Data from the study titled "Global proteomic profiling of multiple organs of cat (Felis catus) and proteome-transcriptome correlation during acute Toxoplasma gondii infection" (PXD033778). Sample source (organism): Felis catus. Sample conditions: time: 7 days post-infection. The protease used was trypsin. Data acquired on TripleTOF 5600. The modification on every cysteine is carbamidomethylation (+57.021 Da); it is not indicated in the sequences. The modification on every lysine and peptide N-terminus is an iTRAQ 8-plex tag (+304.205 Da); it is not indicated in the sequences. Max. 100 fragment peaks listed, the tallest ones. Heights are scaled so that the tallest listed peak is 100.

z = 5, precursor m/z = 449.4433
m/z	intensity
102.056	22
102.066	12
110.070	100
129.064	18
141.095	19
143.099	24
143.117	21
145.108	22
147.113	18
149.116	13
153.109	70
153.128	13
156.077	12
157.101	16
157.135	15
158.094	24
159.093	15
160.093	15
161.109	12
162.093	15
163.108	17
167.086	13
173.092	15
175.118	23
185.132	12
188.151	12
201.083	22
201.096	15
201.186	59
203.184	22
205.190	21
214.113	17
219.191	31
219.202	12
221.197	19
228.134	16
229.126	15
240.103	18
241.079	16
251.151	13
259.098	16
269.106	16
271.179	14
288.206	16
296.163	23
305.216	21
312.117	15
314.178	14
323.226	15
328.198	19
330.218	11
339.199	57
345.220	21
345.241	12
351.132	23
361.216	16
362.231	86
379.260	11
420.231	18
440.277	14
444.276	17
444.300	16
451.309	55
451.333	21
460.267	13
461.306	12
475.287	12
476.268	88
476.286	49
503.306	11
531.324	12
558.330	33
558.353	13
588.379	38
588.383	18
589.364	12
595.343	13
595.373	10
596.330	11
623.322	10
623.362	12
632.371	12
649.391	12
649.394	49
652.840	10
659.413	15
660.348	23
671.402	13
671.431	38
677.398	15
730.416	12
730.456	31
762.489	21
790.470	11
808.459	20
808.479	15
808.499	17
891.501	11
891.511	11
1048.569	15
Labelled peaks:
immonium H 110.07
b(3)²⁺ 339.20
a(3) 649.39
y(6) 671.43
y(5) 558.33
y(1)-NH3 158.09
y(1) 175.12
immonium E 102.06
y(3) 345.22
y(3)-NH3 328.20
y(2) 288.21
y(4) 444.30
b(6) 1048.57
y(7) 808.48
b(3) 677.40
y(2)-NH3 271.18
b(5)²⁺ 460.27
b(1) 461.31
b(2)-NH3 531.32
b(4) 790.47
b(8)²⁺ 652.84
Assignment: RSELEEQQMHLNVGLR
Conf.: 99%
Error: +0.3 ppm
Explained intensity: 25%
Bond coverage: 13 of 15
Protein: AAA+ ATPase domain-containing protein (DYNC1H1, A0ABI7XU61)
Protein positions: 3191-3206
Species: Felis catus